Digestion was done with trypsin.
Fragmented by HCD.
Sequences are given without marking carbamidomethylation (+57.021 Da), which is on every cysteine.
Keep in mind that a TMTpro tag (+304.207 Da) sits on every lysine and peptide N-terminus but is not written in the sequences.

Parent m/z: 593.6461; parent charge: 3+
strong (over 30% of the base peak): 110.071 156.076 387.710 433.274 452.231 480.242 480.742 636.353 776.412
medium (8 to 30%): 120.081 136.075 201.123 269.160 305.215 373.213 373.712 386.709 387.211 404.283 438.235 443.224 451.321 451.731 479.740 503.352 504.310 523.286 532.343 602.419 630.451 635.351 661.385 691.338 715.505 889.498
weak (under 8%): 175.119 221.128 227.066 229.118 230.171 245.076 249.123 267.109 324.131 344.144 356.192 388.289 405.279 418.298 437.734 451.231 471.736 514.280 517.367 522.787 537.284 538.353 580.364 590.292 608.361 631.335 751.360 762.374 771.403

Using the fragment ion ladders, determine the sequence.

Precursor (3+) at m/z 593.6461: neutral mass 1777.916 Da.

The y ions, taken from the C-terminus, build up from water plus a proton (19.018):
y1 156.076: +137.058 = H
y2 269.160: +113.084 = L/I
y3 356.192: +87.032 = S
y4 443.224: +87.032 = S
y5 590.292: +147.068 = F
y6 691.338: +101.046 = T
y7 762.374: +71.036 = A
The whole peptide (MH+) lies 1016.55 above the last y ion, matching a gap that this step does not resolve

The b series goes from the N-terminus, and its starting value is a proton (1.007):
b1 433.274: +432.267 = Q with the terminal +304.21
b2 532.343: +99.069 = V
b3 661.385: +129.042 = E
b4 776.412: +115.027 = D
b5 889.498: +113.086 = L/I

Joining the ladders at b 889.498 and y 762.374: 128.06 = Q

Record: peptide QVEDLQATFSSIH, matched; mass 1777.917 Da, calculated. Note that the steps do not separate L from I.

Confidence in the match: 0.99
Assigned peaks: 110.071 -> immonium H; 120.081 -> immonium F; 156.076 -> y1; 269.160 -> y2; 305.215 -> cleaved tag; 344.144 -> int. VED; 356.192 -> y3; 405.279 -> a1; 433.274 -> b1; 443.224 -> y4; 532.343 -> b2; 590.292 -> y5; 661.385 -> b3; 691.338 -> y6; 762.374 -> y7; 776.412 -> b4; 889.498 -> b5